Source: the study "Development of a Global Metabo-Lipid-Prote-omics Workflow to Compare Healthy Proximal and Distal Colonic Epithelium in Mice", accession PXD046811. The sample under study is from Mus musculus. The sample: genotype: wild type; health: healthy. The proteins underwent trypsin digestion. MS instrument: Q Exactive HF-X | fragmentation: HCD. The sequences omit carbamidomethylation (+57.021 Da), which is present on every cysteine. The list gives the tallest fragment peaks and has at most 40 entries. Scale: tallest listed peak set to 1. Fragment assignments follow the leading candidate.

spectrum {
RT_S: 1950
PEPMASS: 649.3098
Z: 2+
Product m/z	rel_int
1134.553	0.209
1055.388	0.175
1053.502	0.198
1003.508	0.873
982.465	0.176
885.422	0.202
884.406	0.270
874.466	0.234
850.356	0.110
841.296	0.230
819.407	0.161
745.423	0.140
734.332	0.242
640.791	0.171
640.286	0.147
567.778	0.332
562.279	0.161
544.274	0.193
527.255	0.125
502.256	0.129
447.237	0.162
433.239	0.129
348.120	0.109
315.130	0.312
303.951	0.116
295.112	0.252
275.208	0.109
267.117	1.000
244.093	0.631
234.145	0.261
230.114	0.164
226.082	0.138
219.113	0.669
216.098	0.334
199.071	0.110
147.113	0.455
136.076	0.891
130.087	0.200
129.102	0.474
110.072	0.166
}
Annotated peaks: y1 +K 147.113 | y2 +K 275.208 | y6 745.423 | y7 +E 874.466 | y8 +E 1003.508 | y8²⁺ 502.256 | y9 +M 1134.553 | y9²⁺ 567.778 | b2 +YM 295.112 | y1-H2O 129.102 | y1-NH3 130.087 | a2 267.117 | precursor-NH3²⁺ 640.791 | internal-EN-CO 216.098 | internal-EN-H2O 226.082 | internal-EN 244.093 | imm(Y) 136.076
Putative peptide: YMEENDQLKK (99%)
PTMs: none | Calculated mass: 1296.6020 Da | Precursor mass error: +2.3 ppm | Share of listed intensity explained: 59% | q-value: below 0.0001 | Protein: B-cell receptor-associated protein 31 (Bcap31, Q61335) | Neutral mass: 1296.605 Da